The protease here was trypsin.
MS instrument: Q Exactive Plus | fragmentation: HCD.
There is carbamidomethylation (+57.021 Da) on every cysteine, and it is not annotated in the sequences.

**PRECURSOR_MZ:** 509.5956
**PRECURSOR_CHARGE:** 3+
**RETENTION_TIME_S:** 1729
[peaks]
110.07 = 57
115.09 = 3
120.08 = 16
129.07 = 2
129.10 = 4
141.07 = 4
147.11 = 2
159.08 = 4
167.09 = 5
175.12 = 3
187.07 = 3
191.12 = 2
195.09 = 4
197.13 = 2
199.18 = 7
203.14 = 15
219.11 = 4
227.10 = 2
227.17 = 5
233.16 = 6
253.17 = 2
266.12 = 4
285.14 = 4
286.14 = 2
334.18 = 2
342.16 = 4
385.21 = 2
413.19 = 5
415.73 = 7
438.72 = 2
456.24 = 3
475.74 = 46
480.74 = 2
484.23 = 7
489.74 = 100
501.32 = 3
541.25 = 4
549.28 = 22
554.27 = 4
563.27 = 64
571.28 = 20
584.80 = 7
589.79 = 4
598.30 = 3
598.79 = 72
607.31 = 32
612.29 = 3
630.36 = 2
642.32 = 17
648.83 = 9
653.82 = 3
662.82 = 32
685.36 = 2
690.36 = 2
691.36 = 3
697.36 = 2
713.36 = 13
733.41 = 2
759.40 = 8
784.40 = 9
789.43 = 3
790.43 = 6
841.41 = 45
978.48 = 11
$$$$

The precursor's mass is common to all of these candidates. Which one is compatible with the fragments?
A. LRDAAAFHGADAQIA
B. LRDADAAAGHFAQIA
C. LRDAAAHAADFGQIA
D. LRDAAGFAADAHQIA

Answer: B
Matched b and y ions per candidate: 4 for A, 12 for B, 3 for C and 3 for D.

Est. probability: 99%
Assignments: H immonium at 110.07, F immonium at 120.08, internal-AG at 129.07, internal-DA-CO at 159.08, internal-GH-CO at 167.09, internal-DA at 187.07, internal-FA-CO at 191.12, internal-GH at 195.09, y_2 at 203.14, internal-FA at 219.11, b_2-NH3 at 253.17, internal-AGH at 266.12, internal-HF at 285.14, b_5++ at 286.14, internal-GHF at 342.16, y_4-NH3 at 385.21, internal-AGHF at 413.19, b_10-H2O++ at 480.74, internal-HFAQ at 484.23, b_10++ at 489.74, b_11++ at 563.27, b_5 at 571.28, b_12-H2O++ at 589.79, b_12++ at 598.79, b_6 at 642.32, b_13-H2O++ at 653.82, b_13++ at 662.82, a_7 at 685.36, b_7 at 713.36, b_8 at 784.40, b_9 at 841.41, b_10 at 978.48